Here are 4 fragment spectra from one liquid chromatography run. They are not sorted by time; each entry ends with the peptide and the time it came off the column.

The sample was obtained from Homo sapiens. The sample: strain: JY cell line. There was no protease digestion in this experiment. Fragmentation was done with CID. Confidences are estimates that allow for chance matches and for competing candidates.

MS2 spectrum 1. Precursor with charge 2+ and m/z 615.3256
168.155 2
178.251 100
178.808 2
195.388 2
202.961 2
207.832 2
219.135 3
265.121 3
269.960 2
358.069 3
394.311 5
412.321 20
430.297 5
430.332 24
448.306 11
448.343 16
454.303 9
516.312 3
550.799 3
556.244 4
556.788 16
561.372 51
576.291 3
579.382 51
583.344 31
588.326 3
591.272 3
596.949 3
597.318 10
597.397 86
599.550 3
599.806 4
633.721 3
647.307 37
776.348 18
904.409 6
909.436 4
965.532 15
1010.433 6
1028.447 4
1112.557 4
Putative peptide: LLVQEPDGLM[Oxidation]V, 0.99
Fragment matches: y2 265.121; b4 454.303; b5 583.344; y6 647.307; y7 776.348; y8 904.409; b9 965.532; b10 1112.557
RT (min): 70.6

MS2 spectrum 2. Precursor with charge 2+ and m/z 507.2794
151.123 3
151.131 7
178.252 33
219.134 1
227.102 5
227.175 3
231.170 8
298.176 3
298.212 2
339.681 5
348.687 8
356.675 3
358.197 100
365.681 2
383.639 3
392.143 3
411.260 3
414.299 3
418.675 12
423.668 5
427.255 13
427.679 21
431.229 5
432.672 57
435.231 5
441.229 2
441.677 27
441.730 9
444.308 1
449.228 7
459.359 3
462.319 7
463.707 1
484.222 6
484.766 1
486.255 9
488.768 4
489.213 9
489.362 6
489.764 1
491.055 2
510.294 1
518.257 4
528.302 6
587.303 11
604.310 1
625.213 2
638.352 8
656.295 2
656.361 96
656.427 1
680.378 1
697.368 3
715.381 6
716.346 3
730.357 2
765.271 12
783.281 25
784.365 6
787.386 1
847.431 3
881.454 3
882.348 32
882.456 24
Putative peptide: ILAETQPEL, 0.99
Fragment matches: int. PE 227.102; b2 227.175; b3 298.212; y3 358.197; b4 427.255; y4 486.255; b5-18 510.294; b5 528.302; y5 587.303; b6-18 638.352; b6 656.361; y6 716.346; y7 787.386; b8 882.456
RT (min): 54.6

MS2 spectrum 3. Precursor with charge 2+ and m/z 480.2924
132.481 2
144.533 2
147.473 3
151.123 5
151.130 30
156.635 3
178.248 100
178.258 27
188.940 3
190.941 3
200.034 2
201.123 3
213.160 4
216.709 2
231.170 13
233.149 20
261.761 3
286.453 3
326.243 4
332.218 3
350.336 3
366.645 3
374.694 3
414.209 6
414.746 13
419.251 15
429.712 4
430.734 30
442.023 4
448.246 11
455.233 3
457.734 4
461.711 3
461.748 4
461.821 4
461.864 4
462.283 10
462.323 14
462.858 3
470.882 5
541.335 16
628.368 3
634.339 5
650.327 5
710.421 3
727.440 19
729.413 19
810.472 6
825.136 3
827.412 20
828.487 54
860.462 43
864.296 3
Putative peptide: VLINTSVTL, 0.99
Fragment matches: b2 213.160; y2 233.149; b3 326.243; y3 332.218; y4 419.251; b5 541.335; b6 628.368; y6 634.339; b7 727.440; y7-18 729.413; b8-18 810.472; b8 828.487
RT (min): 68.1

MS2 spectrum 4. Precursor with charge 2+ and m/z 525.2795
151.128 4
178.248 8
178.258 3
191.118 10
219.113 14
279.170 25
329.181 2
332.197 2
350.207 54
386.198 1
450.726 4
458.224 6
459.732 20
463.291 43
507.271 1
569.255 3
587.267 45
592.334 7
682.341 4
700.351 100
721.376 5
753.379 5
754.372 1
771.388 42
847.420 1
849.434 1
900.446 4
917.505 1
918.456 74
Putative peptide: SLQEEIAFL, 0.99
Fragment matches: int. AF-28 191.118; int. AF 219.113; y2 279.170; b3 329.181; y3-18 332.197; y3 350.207; b4 458.224; y4 463.291; b5-18 569.255; b5 587.267; y5 592.334; b6-18 682.341; b6 700.351; y6 721.376; b7-18 753.379; b7 771.388; y7 849.434; b8-18 900.446; b8 918.456
RT (min): 81.0